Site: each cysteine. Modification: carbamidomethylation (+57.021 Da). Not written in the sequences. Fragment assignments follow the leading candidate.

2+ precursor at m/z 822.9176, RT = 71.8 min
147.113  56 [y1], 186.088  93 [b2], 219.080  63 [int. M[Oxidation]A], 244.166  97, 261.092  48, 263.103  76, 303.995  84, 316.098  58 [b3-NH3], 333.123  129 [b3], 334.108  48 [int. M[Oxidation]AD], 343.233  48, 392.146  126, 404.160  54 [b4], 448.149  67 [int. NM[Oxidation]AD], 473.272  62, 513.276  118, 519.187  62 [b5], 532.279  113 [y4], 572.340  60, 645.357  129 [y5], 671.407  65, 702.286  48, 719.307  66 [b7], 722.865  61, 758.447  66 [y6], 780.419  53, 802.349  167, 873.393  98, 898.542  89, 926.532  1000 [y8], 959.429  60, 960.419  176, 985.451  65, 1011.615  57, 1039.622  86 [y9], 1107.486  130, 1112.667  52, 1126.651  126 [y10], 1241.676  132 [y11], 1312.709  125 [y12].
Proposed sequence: ANM[Oxidation]ADSLPALLEQQK
How sure: firm, 99%
Modifications: oxidation on M3
Elemental formula: C69H117N19O25S
Precursor mass error: +1.1 ppm
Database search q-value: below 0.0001
Measured neutral mass: 1643.821 Da

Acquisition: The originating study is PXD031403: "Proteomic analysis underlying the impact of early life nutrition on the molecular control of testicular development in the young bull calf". Organism of origin: Bos taurus. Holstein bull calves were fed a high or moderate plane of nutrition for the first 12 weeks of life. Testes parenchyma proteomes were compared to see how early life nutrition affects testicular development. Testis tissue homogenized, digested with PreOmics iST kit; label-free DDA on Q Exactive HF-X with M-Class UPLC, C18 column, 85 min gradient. The sample: material: testes parenchyma. The protease here was trypsin. Fragmentation method: HCD.